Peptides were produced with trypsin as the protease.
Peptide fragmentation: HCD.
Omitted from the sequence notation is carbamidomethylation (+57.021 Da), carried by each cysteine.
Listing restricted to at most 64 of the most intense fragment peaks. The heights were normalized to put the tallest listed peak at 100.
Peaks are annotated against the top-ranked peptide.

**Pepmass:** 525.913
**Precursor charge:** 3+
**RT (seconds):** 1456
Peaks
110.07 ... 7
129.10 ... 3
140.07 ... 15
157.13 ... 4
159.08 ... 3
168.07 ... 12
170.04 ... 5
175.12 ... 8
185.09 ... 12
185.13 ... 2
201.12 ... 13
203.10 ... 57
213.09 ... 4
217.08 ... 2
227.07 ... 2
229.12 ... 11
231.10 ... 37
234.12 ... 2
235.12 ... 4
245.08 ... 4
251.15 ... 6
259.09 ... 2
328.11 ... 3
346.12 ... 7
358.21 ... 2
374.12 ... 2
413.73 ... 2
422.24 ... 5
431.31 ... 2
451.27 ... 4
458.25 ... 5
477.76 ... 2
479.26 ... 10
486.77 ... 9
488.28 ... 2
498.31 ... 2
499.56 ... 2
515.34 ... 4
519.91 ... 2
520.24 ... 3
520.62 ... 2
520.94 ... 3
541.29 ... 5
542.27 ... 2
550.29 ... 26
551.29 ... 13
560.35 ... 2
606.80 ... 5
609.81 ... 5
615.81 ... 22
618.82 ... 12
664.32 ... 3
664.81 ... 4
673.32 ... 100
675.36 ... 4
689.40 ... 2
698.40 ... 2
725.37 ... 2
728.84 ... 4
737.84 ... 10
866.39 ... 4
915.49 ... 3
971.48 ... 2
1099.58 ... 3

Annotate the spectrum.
{"175.12": "y1", "515.34": "y4", "358.21": "y6²⁺", "422.24": "y7²⁺", "486.77": "y8²⁺", "551.29": "y9²⁺", "615.81": "y10²⁺", "673.32": "y11²⁺", "737.84": "y12²⁺", "231.10": "b2", "346.12": "b3", "498.31": "y4-NH3", "698.40": "y6-NH3", "413.73": "y7-NH3²⁺", "477.76": "y8-H2O²⁺", "606.80": "y10-H2O²⁺", "664.32": "y11-H2O²⁺", "664.81": "y11-NH3²⁺", "728.84": "y12-H2O²⁺", "213.09": "b2-H2O", "328.11": "b3-H2O", "203.10": "a2", "519.91": "prec-H2O³⁺", "520.24": "prec-NH3³⁺", "157.13": "internal-AL-CO", "185.13": "internal-AL", "217.08": "internal-Q(deam)D-CO", "245.08": "internal-Q(deam)D", "259.09": "internal-EE", "374.12": "internal-Q(deam)DE"}

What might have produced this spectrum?
TQ(deam)DEEEQAEALRR [very strong]

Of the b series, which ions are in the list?
b2 and b3.

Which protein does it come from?
DNA repair protein RAD51 homolog 4 (RAD51D, O75771), residues 154 to 166.

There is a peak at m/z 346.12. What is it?
Assignment for m/z 346.12: b3, i.e. the first 3 residues (TQD), charge 1+.